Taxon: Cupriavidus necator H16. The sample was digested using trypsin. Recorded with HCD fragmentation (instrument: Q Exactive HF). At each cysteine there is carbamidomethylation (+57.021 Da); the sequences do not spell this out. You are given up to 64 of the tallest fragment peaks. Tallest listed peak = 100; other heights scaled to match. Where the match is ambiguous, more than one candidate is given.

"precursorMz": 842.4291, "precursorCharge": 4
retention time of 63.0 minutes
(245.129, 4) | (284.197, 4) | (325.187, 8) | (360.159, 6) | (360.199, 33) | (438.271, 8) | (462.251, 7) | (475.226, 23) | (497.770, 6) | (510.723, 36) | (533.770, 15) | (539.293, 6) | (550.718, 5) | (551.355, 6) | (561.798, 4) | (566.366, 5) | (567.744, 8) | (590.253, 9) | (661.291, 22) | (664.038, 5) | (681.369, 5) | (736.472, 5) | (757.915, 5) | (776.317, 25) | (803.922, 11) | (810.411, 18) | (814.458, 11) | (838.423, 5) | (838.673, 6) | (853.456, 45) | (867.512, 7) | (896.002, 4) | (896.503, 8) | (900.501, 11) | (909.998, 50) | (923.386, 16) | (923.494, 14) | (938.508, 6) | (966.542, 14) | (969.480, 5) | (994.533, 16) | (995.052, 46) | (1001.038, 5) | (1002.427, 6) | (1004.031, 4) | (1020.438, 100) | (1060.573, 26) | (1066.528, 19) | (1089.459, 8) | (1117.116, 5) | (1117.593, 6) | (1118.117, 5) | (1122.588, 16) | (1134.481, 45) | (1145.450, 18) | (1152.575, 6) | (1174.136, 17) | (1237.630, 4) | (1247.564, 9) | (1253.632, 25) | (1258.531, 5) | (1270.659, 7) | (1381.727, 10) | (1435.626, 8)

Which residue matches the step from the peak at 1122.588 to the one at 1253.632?
Difference 131.044, in line with methionine (M) (residue mass 131.040).

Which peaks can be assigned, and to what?
- PF internal, 245.129
- AVL internal, 284.197
- LNP internal, 325.187
- y3, 360.199
- PGAVL internal, 438.271
- b9++, 462.251
- y4, 475.226
- b10++, 497.770
- y9++, 510.723
- b5, 539.293
- PGAVLI internal, 551.355
- b11++, 561.798
- y10++, 567.744
- y5, 590.253
- y6, 661.291
- b7, 681.369
- y7, 776.317
- b16++, 803.922
- b8, 810.411
- b17++, 853.456
- b18++, 909.998
- y8, 923.386
- b9, 923.494
- b19++, 966.542
- b10, 994.533
- b20++, 995.052
- y9-H2O, 1002.427
- y9, 1020.438
- b21++, 1060.573
- b22++, 1117.116
- b11, 1122.588
- y10, 1134.481
- b23++, 1174.136
- y11, 1247.564
- b12, 1253.632
- b13, 1381.727
- y13, 1435.626

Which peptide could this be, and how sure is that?
VRAPDAAELAQMKPGAVLIGMLNPFDADN[Deamidated]NAR - 0.95

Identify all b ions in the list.
b5, b7, b8, b9, b10, b11, b12, b13, b16, b17, b18, b19, b20, b21, b22 and b23.

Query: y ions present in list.
y3, y4, y5, y6, y7, y8, y9, y10, y11 and y13.

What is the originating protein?
NAD(P) transhydrogenase subunit alpha part 1 (pntAa3, Q0K718), residues 72 to 103.

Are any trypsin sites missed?
missed=1; after R2.